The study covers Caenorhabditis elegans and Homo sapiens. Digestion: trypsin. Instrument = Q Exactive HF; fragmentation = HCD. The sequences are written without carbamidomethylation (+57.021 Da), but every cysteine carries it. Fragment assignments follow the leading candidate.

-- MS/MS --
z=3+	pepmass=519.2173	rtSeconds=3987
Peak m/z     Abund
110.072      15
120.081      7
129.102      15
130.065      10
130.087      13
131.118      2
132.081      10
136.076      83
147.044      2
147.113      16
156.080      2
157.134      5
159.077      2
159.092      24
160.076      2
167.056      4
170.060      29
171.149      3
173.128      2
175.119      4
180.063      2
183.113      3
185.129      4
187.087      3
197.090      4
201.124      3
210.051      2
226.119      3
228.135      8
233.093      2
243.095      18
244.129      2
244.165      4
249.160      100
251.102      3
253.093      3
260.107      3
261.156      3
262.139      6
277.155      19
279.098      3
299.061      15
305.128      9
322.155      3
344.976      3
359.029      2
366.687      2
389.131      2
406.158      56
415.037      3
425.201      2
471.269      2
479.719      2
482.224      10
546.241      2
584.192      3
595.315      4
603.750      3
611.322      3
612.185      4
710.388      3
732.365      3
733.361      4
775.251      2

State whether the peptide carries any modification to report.
Negative.

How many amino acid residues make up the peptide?
12 amino acid residues.

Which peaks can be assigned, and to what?
y1 +K: 147.113
y2 +D: 262.139
y3 +Y: 425.201
y4 +G: 482.224
y5 +I: 595.315
y6 +H: 732.365
y6 2+: 366.687
y9 2+ +DED: 546.241
y10 2+ +D: 603.750
y1-H2O: 129.102
y1-NH3: 130.087
y2-H2O: 244.129
y8-H2O 2+: 479.719
a2: 322.155
immonium H: 110.072
immonium Y: 136.076
immonium W: 159.092

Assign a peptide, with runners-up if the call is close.
1. WYDDEDHIGYDK: 99%

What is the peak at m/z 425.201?
Peak m/z 425.201 -> y3: the last 3 residues (YDK), charge 1+.

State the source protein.
Ribosome biogenesis protein BOP1 homolog (Y48B6A.1, Q9U2A9, Caenorhabditis elegans), residues 70 to 81.

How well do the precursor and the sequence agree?
The error is +2.4 ppm, given a calculated m/z of 519.2160.